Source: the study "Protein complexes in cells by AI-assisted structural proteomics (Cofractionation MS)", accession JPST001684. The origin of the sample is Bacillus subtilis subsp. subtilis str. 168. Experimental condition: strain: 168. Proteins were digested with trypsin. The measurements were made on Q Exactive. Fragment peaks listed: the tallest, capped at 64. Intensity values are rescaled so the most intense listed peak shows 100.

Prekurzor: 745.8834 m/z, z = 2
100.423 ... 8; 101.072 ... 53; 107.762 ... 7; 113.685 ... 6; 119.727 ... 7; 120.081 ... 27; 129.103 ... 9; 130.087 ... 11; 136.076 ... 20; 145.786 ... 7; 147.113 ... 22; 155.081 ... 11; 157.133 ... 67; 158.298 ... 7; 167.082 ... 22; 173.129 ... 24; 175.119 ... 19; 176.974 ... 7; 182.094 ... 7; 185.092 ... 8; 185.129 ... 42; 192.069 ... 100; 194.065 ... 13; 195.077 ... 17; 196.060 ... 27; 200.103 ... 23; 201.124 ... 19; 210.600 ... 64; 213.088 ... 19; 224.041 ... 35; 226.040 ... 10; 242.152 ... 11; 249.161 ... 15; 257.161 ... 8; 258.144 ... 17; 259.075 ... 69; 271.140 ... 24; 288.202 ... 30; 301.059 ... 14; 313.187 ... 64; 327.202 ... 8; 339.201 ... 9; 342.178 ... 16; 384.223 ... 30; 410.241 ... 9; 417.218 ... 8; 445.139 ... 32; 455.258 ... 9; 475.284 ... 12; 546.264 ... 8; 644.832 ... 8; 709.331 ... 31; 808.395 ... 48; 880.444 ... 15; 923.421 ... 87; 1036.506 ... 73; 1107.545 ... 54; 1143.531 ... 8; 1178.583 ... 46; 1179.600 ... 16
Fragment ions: 175.119 (y1 +R), 417.218 (y4 +NAG), 546.264 (y5 +E), 709.331 (y6 +Y), 808.395 (y7 +V), 923.421 (y8 +D), 1036.506 (y9 +L), 1107.545 (y10 +A), 1178.583 (y11 +A), 185.129 (b2 +AL), 313.187 (b3 +Q), 384.223 (b4 +A), 455.258 (b5 +A), 157.133 (a2), 200.103 (QA internal), 242.152 (LQ internal), 271.140 (QAA internal), 101.072 (Q immonium), 136.076 (Y immonium)
Best match: ALQAALDVYENAGR
P(correct): 0.99
Modified residues: none
Calculated monoisotopic mass: 1489.7525 Da
Precursor mass error: -0.2 ppm
Intensity explained: 48%
Bonds covered: 10 of 13
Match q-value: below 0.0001
Protein's organism: Bacillus subtilis
Precursor neutral mass: 1489.752 Da